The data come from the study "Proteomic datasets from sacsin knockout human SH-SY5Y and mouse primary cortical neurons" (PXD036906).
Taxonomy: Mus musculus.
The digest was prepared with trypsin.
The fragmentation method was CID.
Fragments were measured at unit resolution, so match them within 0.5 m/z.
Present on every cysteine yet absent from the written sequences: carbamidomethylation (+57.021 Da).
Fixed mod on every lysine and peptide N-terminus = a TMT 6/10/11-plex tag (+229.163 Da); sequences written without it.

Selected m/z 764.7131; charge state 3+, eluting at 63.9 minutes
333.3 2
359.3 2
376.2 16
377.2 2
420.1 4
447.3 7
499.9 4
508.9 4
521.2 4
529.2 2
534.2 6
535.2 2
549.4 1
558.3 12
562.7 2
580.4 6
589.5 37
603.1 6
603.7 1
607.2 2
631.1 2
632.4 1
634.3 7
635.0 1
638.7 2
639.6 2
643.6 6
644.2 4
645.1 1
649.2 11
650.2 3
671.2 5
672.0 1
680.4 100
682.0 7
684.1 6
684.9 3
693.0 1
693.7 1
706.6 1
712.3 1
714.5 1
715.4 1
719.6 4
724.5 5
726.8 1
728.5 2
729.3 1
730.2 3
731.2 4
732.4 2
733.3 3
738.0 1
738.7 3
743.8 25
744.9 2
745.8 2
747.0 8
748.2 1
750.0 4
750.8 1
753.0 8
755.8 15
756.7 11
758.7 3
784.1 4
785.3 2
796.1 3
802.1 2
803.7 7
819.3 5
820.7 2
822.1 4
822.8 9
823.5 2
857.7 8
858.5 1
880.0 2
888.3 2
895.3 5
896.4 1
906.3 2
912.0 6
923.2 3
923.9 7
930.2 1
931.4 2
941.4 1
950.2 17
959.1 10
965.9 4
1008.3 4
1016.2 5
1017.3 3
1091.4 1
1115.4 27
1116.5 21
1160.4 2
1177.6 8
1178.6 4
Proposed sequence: ENPDDSEVPSSSGIDSAK (0.99)
Calculated mass: 2291.1171 Da | Precursor mass error: +0.2 ppm | Intensity explained: 35% | Cleavages seen: 8 of 17 | Protein's organism: Mus musculus | Precursor neutral mass: 2291.117 Da
Fragment matches: 376.2 (y1), 377.2 (y1 13C), 447.3 (y2), 534.2 (y3), 535.2 (y3 13C), 558.3 (b8++), 589.5 (y10++), 638.7 (y11++), 649.2 (y4), 747.0 (y13++), 819.3 (y6), 822.8 (b14++), 950.2 (b17-H2O++), 959.1 (b17++ or y17-NH3++), 1115.4 (b8), 1116.5 (b8 13C), 1177.6 (y10), 1178.6 (y10 13C)